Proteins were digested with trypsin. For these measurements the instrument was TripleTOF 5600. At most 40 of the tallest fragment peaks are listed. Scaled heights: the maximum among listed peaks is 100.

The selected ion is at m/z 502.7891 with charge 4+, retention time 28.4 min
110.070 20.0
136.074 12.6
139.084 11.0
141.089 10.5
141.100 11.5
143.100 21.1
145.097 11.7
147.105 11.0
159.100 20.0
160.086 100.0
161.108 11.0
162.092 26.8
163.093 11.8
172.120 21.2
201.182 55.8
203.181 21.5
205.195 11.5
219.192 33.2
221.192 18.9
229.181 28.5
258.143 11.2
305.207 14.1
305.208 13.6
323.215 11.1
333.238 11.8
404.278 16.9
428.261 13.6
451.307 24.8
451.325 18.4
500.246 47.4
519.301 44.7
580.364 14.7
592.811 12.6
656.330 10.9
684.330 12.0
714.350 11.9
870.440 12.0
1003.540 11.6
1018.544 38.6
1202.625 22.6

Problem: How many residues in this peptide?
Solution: The peptide is 12 residues long.

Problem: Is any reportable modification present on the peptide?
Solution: Yes, the peptide is modified: an iTRAQ 8-plex tag on the N-terminus and an iTRAQ 8-plex tag on K12.

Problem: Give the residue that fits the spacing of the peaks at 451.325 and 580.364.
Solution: A difference of 129.039 is observed; it matches glutamate (E), residue mass 129.043.

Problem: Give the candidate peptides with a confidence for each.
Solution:
1) (+304.21)-VDVREDPSILEK(+304.21): 0.99

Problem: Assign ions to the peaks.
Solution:
519.30  b2+
1018.54  b6+
1202.63  b8+
451.33  y1+
404.28  b1+
580.36  y2+
592.81  b8-H2O++